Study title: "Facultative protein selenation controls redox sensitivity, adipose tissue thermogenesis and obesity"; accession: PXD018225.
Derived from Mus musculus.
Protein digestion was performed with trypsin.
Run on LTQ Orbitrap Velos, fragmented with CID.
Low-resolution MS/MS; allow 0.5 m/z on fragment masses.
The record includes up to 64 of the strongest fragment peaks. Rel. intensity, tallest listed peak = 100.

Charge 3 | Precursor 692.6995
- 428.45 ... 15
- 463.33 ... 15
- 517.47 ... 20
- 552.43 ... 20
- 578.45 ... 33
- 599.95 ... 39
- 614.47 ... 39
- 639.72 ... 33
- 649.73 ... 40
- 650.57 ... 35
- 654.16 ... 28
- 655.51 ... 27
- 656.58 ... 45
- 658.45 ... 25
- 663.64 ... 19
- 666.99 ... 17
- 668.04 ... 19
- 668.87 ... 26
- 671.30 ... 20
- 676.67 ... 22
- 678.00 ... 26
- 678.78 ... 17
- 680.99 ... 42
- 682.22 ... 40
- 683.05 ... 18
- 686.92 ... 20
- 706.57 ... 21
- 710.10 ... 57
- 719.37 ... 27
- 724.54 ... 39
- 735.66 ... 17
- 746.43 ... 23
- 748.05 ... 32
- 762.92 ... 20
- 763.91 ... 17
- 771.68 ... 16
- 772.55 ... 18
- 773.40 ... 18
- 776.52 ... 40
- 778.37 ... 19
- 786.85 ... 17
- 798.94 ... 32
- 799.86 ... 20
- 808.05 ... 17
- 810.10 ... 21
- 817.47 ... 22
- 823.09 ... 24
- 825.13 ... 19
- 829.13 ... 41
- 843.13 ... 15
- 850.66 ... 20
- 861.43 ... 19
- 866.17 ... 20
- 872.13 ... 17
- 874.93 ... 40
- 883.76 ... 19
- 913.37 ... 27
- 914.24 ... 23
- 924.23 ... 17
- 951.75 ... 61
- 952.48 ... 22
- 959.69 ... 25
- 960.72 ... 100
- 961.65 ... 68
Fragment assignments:
mz,ion
710.10,y10 2+
825.13,y12 2+ +TE
428.45,b2 +(+229.16)-VV
658.45,b4 +TE
772.55,b5 +N
614.47,b8 2+ +C(+125.05)NL
735.66,b10 2+ +LE
951.75,b13 2+ +EFR
686.92,p-H2O 3+
Proposed peptides: {"(+229.16)-VVTENC(+125.05)NLLEEFRR": 0.90}
Cleavages seen: 6 of 13; Measured neutral mass: 2075.077 Da; Order taken from the database: V1-V2, T3-E4, C6-L8, L9-E10, E11-R13